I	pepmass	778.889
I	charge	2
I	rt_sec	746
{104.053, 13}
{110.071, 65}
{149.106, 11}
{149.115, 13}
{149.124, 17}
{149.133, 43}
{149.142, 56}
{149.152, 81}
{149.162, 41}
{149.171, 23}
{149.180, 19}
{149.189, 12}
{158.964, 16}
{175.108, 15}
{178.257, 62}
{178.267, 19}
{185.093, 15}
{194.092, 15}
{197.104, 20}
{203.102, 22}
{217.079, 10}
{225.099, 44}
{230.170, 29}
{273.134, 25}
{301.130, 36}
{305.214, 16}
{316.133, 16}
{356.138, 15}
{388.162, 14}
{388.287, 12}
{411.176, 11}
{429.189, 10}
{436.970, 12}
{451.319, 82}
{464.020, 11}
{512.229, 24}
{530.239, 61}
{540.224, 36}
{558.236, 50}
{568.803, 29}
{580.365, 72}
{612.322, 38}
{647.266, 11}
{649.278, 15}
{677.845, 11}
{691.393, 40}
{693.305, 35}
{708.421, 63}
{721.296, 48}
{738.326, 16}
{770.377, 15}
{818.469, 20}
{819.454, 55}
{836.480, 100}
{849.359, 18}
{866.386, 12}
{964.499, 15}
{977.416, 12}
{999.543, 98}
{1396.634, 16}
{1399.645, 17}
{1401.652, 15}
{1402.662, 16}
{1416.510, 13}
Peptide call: TTMSHYQQEK[TMTpro]
Match probability: 99%
PTMs: a TMTpro tag on K10; Molecular formula: C60[13C]7H106N16[15N]2O22S; Calculated mass: 1555.7625 Da; Share of listed intensity explained: 64%; Bond coverage: 8 of 9; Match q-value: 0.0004; From protein: Myomesin-1 (Myom1, Q62234); Residues: 24-33; Organism: Mus musculus; Neutral mass: 1555.763 Da
Assignments: 836.480 is y4; 999.543 is y5; 451.319 is y1; 580.365 is y2; 110.071 is Imm-H; 708.421 is y3; 530.239 is a5; 819.454 is y4-17; 558.236 is b5; 721.296 is b6; 225.099 is int(SH); 691.393 is y3-17; 612.322 is y7(2+); 301.130 is int(HY); 540.224 is b5-18; 693.305 is a6; 568.803 is y6(2+); 273.134 is int(HY-28); 203.102 is b2; 197.104 is int(SH-28); 818.469 is y4-18; 849.359 is b7; 305.214 is cleaved tag; 316.133 is b3-18; 185.093 is b2-18; 770.377 is precursor-17(2+); 356.138 is int(MSH); 175.108 is a2; 388.162 is int(SHY); 104.053 is Imm-M; 977.416 is b8; 677.845 is y8(2+); 429.189 is int(HYQ)

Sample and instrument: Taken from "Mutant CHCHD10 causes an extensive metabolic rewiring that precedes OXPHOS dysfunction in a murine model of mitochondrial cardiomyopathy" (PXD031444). The sample was sourced from Mus musculus. The sample: material: heart. Proteolysis: trypsin. Tandem mass spectra were obtained on Orbitrap Fusion Lumos by means of HCD fragmentation.